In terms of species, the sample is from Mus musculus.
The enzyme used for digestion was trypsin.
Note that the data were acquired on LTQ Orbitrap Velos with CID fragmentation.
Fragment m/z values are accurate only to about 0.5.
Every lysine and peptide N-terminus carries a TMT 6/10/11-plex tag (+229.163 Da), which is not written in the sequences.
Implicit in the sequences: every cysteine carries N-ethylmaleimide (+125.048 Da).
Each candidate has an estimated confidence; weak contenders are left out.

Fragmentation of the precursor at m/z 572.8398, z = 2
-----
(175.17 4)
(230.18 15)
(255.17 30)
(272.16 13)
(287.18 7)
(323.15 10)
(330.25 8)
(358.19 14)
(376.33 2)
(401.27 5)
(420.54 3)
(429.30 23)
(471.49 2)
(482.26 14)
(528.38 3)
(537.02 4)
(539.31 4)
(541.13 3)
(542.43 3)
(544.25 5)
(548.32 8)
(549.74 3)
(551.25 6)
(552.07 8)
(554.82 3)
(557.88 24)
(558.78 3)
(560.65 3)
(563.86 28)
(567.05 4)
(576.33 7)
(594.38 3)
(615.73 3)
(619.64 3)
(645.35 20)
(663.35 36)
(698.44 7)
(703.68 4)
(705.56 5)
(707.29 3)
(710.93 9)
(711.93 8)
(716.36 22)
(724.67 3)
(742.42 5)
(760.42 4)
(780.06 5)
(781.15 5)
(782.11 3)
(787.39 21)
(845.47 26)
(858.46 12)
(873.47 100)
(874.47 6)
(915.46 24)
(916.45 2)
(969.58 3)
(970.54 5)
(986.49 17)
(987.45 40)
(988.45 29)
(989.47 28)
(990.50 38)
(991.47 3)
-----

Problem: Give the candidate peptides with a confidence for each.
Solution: GAAFSPIPR
Est. probability: 99%

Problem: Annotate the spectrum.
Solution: y1 = 175.17, y2 = 272.16, y4 = 482.26, y6 = 716.36, y7 = 787.39, y8 = 858.46, b1 = 287.18, b2 = 358.19, b3 = 429.30, b4 = 576.33, b5 = 663.35, b6 = 760.42, b7 = 873.47, b8 = 970.54, y2-NH3 = 255.17, y5-H2O = 551.25, y6-H2O = 698.44, b5-H2O = 645.35, b6-H2O = 742.42, a2 = 330.25, a3 = 401.27, a4 = 548.32, a7 = 845.47, precursor-H2O^2+ = 563.86, b7 isotope = 874.47

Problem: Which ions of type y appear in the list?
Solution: y1, y2, y4, y6, y7 and y8.